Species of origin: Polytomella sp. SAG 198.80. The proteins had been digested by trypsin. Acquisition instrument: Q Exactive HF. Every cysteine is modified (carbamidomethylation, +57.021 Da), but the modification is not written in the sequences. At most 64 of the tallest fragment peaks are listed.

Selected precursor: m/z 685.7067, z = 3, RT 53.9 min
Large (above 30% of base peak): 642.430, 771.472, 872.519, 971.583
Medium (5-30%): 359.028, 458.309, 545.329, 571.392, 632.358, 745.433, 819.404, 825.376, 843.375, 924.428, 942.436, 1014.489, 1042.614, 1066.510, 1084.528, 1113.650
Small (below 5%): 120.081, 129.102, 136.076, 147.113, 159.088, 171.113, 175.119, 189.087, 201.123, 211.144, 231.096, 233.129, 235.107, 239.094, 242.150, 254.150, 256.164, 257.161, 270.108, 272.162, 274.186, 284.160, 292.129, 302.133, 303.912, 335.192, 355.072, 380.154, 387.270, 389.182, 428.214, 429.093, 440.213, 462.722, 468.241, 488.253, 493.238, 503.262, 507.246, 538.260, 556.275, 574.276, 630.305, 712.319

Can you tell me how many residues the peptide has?
22 residues long.

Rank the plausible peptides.
STLGSGAGPDVAAVTEAIAIVR (firm, 99%)

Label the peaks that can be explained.
171.113  internal LG
175.119  y1
189.087  b2
201.123  internal VT
231.096  internal TE
242.150  internal VAA
254.150  internal TLG-H2O
256.164  internal AIA
257.161  y2-NH3
270.108  internal GPD
272.162  internal TLG
274.186  y2
284.160  b3-H2O
302.133  internal TEA
387.270  y3
428.214  b5-H2O
458.309  y4
556.275  b7-H2O
571.392  y5
574.276  b7
642.430  y6
771.472  y7
825.376  b10-H2O
843.375  b10
872.519  y8
924.428  b11-H2O
942.436  b11
971.583  y9
1042.614  y10
1066.510  b13-H2O
1084.528  b13
1113.650  y11

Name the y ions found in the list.
y1, y2, y3, y4, y5, y6, y7, y8, y9, y10 and y11.

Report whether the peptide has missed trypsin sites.
No.

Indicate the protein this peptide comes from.
Phosphate acetyltransferase (PPAR00522_LOCUS16379, A0A7S0VCB8, Polytomella parva), residues 456 to 477.